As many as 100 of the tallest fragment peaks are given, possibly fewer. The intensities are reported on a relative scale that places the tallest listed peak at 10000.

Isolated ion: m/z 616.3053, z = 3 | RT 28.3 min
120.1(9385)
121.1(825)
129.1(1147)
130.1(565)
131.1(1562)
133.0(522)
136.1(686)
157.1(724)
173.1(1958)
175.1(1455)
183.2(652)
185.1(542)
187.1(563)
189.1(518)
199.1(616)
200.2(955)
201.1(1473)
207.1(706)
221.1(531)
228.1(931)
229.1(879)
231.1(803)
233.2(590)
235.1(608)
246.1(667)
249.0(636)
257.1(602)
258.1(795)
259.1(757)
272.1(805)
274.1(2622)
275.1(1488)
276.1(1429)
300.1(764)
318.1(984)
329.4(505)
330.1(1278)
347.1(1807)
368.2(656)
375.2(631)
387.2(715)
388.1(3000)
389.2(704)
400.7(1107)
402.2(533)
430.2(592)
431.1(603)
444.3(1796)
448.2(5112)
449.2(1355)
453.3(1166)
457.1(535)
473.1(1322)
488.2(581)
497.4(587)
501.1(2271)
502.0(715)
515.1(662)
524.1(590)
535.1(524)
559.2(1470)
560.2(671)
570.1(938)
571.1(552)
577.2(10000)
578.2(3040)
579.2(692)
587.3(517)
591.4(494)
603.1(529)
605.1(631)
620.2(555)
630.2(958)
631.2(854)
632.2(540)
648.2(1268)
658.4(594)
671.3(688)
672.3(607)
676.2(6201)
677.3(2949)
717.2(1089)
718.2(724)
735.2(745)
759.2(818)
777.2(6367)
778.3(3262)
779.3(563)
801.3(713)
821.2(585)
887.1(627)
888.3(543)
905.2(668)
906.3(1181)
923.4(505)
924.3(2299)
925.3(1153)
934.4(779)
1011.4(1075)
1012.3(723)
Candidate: LC(cam)NIFSTSFTVETATR - confident
PTMs: carbamidomethylation on C2; Chemical formula: C80H127N21O27S; Calculated mass: 1845.8931 Da; Share of listed intensity explained: 60%; Bond coverage: 14 of 15; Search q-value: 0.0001; Observed mass: 1845.894 Da; Order not shown by the fragments: L1-C2
Ions assigned:
* 175.1 = y1 +R
* 276.1 = y2 +T
* 347.1 = y3 +A
* 448.2 = y4 +T
* 577.2 = y5 +E
* 676.2 = y6 +V
* 777.2 = y7 +T
* 924.3 = y8 +F
* 1011.4 = y9 +S
* 274.1 = b2 +LC(cam)
* 388.1 = b3 +N
* 501.1 = b4 +I
* 648.2 = b5 +F
* 735.2 = b6 +S
* 923.4 = b8 +TS
* 330.1 = y3-17
* 431.1 = y4-17
* 559.2 = y5-18
* 759.2 = y7-18
* 630.2 = b5-18
* 717.2 = b6-18
* 453.3 = b8-18(2+)
* 246.1 = a2
* 473.1 = a4
* 120.1 = immonium F
* 449.2 = y4 13C
* 502.0 = b4 13C
* 578.2 = y5 13C
* 677.3 = y6 13C
* 778.3 = y7 13C
* 925.3 = y8 13C
* 1012.3 = y9 13C

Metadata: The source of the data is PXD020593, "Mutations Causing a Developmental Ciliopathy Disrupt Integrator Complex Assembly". The study's record names Drosophila melanogaster and Homo sapiens. Conditions of this sample: strain: S2. Enzyme: trypsin. Source instrument: Orbitrap Fusion. Expect fragment mass errors of up to 0.5 m/z.